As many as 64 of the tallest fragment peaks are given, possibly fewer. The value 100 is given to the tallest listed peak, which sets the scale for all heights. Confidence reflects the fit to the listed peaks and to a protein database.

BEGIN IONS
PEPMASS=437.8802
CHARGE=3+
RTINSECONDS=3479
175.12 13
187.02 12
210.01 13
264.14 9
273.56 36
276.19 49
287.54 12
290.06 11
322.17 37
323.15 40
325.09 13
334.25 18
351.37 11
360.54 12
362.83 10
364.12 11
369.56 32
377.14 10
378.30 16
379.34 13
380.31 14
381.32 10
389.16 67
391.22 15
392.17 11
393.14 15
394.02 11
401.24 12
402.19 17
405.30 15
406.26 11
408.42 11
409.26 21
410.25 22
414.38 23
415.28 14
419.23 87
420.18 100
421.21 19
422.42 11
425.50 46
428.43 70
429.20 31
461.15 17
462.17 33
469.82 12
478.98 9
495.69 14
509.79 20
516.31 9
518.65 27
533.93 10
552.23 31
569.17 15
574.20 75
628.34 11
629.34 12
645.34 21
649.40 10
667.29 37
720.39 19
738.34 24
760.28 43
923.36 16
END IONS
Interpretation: M(ox)TDPIADYLTR (confidence 99%)
Explained intensity: 39% | Measured neutral mass: 1310.619 Da | Residues whose order the peaks leave open: M1-D3
Peaks accounted for:
175.12 y1
276.19 y2
287.54 b5^2
323.15 b6^2
334.25 y5^2
364.12 b3
369.56 y6^2
389.16 y3
461.15 b4
462.17 b8^2
518.65 b9^2
552.23 y4
569.17 b10^2
574.20 b5
645.34 b6
667.29 y5
738.34 y6
760.28 b7
923.36 b8

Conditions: Enzyme used for proteolysis: trypsin. Acquisition details: instrument LTQ Orbitrap Velos, fragmentation CID. Fragments were measured at unit resolution, so match them within 0.5 m/z.